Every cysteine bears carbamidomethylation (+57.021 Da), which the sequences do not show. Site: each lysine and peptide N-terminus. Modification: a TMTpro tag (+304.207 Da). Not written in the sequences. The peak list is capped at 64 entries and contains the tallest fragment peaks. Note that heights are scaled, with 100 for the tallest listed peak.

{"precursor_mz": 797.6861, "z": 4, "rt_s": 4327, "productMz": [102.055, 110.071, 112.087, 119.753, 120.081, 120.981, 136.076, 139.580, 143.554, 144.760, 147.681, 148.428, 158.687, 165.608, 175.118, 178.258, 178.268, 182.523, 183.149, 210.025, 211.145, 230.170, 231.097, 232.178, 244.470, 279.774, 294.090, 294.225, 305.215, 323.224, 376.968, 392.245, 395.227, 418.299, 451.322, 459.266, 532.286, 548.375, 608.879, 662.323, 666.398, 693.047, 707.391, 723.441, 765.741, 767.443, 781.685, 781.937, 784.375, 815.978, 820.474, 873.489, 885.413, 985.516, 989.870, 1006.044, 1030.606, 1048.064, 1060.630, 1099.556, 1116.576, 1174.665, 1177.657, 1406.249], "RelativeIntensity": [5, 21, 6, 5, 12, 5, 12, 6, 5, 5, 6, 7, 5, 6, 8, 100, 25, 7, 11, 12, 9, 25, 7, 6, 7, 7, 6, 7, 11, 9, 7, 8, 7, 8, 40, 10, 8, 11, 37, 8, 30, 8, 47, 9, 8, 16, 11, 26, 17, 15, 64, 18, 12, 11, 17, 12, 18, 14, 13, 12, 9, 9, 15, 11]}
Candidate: SVSELPIM[Oxidation]HQDWLN[Deamidated]GKEFK (0.98)
Mods: oxidation on M8 and deamidation on N14
Chemical formula: C126[13C]21H230N28[15N]6O41S
Theoretical neutral mass: 3186.7205 Da
Error: -1.6 ppm
Matched intensity: 42%
Bonds covered: 10 of 18
Ions assigned:
mz,ion
102.055,immonium E
110.071,immonium H
120.081,immonium F
305.215,tag ion
392.245,b(1)
451.322,y(1)
608.879,y(5)^2+
666.398,y(6)^2+
707.391,b(4)
781.685,prec-CH4SO^4+
781.937,prec-CH4SO^4+ isotope
815.978,y(8)^2+
820.474,b(5)
873.489,y(9)^2+
1006.044,y(11)^2+
1030.606,b(7)
1177.657,b(8)

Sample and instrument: The sample was obtained from Mus musculus. Sample details: material: heart. The peptides result from digestion with trypsin. Spectra from Orbitrap Fusion Lumos, fragmentation method HCD.